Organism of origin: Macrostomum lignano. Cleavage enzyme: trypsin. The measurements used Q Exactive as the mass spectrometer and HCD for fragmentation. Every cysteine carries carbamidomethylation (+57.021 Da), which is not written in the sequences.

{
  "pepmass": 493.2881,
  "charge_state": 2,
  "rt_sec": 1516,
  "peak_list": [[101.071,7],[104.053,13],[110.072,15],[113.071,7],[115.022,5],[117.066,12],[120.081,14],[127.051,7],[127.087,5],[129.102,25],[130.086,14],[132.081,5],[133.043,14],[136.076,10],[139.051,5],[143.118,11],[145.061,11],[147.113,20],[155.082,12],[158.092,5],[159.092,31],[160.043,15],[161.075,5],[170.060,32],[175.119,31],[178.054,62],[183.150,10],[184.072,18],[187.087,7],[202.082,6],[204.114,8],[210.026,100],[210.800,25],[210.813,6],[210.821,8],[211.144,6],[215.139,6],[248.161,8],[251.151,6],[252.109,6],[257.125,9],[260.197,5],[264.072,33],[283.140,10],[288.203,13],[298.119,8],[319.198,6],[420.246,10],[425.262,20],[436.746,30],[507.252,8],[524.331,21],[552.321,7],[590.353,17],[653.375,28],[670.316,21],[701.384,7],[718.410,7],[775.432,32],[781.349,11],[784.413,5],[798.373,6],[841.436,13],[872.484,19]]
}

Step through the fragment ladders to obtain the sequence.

Precursor neutral mass is 984.562 Da (m/z 493.2881, charge state 2+).

Beginning at water plus a proton (19.018), read the y ions from the C-terminus:
y1 147.113: +128.095 = K
y2 248.161: +101.048 = T
y3 319.198: +71.037 = A
y4 420.246: +101.048 = T
y6 590.353: +170.107 = a gap that could be A + V, or G + L/I
y7 718.410: +128.057 = Q
y8 775.432: +57.022 = G
y9 872.484: +97.052 = P
Intact peptide (MH+) less the final y ion: 113.08 = L/I

Result: LPGQ<170.107>TATK, incomplete where a mass is shown. L = Leu or Ile.

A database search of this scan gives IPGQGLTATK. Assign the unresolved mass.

- GL: calculated 170.106, observed 170.107
Peptide mass: 984.560 Da (calculated).

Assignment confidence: 99%
Annotation:
imm Q	101.071
y1-H2O	129.102
y1-NH3	130.086
y1	147.113
a2	183.150
b2	211.144
y2	248.161
y3	319.198
y4	420.246
y9++	436.746
y6	590.353
y7-NH3	701.384
y7	718.410
y8	775.432
y9	872.484